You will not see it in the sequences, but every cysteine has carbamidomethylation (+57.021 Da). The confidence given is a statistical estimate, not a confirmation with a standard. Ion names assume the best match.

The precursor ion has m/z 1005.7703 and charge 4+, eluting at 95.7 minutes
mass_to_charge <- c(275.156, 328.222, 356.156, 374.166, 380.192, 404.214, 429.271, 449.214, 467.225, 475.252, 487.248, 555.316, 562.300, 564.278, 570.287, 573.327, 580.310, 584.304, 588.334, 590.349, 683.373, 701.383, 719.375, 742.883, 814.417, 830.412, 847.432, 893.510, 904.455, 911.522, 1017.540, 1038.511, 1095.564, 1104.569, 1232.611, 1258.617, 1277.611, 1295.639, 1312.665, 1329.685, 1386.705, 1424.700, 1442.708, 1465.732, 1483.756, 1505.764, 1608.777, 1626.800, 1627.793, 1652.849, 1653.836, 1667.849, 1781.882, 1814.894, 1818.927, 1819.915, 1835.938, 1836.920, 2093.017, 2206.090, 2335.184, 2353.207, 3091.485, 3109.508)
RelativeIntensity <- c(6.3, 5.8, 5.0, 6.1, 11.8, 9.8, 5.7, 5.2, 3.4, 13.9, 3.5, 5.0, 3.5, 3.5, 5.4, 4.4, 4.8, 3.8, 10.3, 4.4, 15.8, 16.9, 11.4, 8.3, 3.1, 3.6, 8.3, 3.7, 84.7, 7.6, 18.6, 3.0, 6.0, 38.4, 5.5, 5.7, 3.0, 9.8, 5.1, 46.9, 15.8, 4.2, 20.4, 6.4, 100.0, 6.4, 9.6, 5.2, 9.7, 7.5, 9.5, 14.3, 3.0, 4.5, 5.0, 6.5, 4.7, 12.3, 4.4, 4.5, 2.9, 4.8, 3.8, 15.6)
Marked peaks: 1483.756 = y15, 904.455 = y9, 1329.685 = y13, 1104.569 = y11, 1017.540 = y10, 701.383 = b7, 683.373 = b7-H2O, 1386.705 = y14, 1667.849 = y17, 475.252 = y5, 380.192 = int(PGPQ), 719.375 = y7, 588.334 = y6, 404.214 = y4, 847.432 = y8, 911.522 = b9, 374.166 = int(TGSQ), 328.222 = b3, 429.271 = b4, 1312.665 = y13-NH3, 555.316 = b6-H2O, 2353.207 = b23, 580.310 = int(PSPLNA), 1814.894 = y18, 573.327 = b6, 893.510 = b9-H2O, 830.412 = y8-NH3, 564.278 = int(PSPGPQ), 467.225 = int(PGPQS)
Top hit: TLITGSQPLPSPLNASFSHGSIFPSPGPQSLGQMLAEGAK [90%]
Formula: C179H283N47O56S
Monoisotopic mass: 4019.0463 Da
Intensity explained: 68%
Bond coverage: 18 of 39
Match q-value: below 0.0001
Organism: Sordaria macrospora

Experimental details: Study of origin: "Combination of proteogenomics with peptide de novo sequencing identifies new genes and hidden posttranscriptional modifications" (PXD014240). Biological source: Sordaria macrospora. Sample details: strain: R19027 (wild type); genotype: wild type; genome: PRJNA391581; material: mycelium; time: 7 days; medium: BMM liquid medium; method: trypsin digestion, pH 8. Proteins were cut into peptides with trypsin.